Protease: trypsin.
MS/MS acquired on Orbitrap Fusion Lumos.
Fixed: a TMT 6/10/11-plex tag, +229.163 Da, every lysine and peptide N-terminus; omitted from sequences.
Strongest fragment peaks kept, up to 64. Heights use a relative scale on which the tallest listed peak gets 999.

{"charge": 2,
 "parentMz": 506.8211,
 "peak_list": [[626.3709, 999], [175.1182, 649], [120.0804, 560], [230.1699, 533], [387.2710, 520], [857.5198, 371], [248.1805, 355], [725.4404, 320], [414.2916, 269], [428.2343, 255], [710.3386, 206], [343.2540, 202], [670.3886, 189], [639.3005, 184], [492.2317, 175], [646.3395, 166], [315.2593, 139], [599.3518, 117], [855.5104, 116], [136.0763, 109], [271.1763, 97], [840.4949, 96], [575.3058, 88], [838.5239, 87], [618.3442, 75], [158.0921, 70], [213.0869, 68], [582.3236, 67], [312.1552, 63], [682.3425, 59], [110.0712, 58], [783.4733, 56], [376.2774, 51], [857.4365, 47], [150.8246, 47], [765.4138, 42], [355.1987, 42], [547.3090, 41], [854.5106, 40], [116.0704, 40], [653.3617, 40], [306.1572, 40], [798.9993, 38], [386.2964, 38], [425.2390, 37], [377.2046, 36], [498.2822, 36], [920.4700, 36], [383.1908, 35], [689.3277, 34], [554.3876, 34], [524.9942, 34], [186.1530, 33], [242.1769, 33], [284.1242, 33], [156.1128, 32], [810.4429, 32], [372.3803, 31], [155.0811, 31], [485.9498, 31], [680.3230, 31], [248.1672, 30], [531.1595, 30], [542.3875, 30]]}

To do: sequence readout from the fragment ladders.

Neutral precursor mass: 1011.628 Da, from m/z 506.8211 at charge 2+.

The y-ion series, read from the C-terminus, with a start of 19.018 (water plus a proton):
y1 175.1182: +156.1004 = R
y3 387.2710: +212.1528 = a gap that fits L/I + V (order open)
y5 599.3518: +212.0808 = a gap that fits D + P (order open)
y6 670.3886: +71.0368 = A
Taking the last y ion from MH+ leaves 342.25 = L/I with the terminal +229.16

b ions in order from the N-terminus, measured from a proton (1.007):
b1 343.2540: +342.2467 = L/I with the terminal +229.16
b2 414.2916: +71.0376 = A
b4 626.3709: +212.0793 = a gap that fits D + P (order open)
b5 725.4404: +99.0695 = V
b6 838.5239: +113.0835 = L/I
Interval from the last b ion to the full peptide (MH+ less H2O): 156.10 = R

Reading, N- to C-terminus: LA(212.0793 Da)VLR (unresolved stretches are given as masses). Leu and Ile weigh the same, so both are written L.

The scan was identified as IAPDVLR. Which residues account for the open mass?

212.0793 = PD (calculated 212.080)
Whole peptide: calculated 1011.628 Da, measured 1011.628.

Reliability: 90%
Assignments: {"158.0921": "y1-NH3", "175.1182": "y1", "213.0869": "int(PD)", "230.1699": "tag ion", "271.1763": "y2-NH3", "284.1242": "int(APD)", "312.1552": "int(PDV)", "315.2593": "a1", "343.2540": "b1", "383.1908": "int(APDV)", "386.2964": "a2", "387.2710": "y3", "414.2916": "b2", "425.2390": "int(PDVL)", "582.3236": "y5-NH3", "599.3518": "y5", "626.3709": "b4", "653.3617": "y6-NH3", "670.3886": "y6", "725.4404": "b5", "838.5239": "b6"}